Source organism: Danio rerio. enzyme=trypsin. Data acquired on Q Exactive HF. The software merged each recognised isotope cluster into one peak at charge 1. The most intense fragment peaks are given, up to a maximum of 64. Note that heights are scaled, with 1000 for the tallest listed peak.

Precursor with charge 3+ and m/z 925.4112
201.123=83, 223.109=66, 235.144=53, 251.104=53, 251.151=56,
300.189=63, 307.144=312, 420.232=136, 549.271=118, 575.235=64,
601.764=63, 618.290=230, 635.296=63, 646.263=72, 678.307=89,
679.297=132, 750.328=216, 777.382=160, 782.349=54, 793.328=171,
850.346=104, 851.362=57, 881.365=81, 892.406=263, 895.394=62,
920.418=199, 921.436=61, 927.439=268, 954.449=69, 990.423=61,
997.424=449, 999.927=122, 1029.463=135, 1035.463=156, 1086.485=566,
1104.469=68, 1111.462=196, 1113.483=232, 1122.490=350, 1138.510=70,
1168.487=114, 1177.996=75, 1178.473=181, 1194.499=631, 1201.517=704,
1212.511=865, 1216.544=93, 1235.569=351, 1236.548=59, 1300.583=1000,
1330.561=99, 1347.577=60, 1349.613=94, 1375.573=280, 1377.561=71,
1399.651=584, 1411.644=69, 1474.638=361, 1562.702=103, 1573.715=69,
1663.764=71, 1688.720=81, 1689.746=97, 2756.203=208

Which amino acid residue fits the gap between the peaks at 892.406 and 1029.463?
For a gap of 137.057, the match is histidine (H), with residue mass 137.059.

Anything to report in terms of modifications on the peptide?
Modified: yes (carbamidomethylation on C3 and carbamidomethylation on C22).

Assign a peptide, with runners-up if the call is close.
ERC(cam)EAFGFNTYVVDGHDVEELC(cam)K [secure, 99%]

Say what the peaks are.
y2 307.144
y3 420.232
y4 549.271
b5 646.263
y5 678.307
y6 777.382
b6 793.328
b7 850.346
y7 892.406
b17-H2O^2+ 990.423
b8 997.424
y8 1029.463
y9 1086.485
b19-H2O^2+ 1104.469
b9 1111.462
b19^2+ 1113.483
b20^2+ 1177.996
b10-H2O 1194.499
y10 1201.517
b10 1212.511
y11 1300.583
a11 1347.577
b11 1375.573
y12 1399.651
b12 1474.638
y13 1562.702
b13 1573.715
y14 1663.764
b14 1688.720

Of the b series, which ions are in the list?
b5, b6, b7, b8, b9, b10, b11, b12, b13, b14, b19 and b20.

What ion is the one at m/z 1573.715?
The ion observed at m/z 1573.715 is b13. It represents the first 13 residues (ERCEAFGFNTYVV), charge 1+.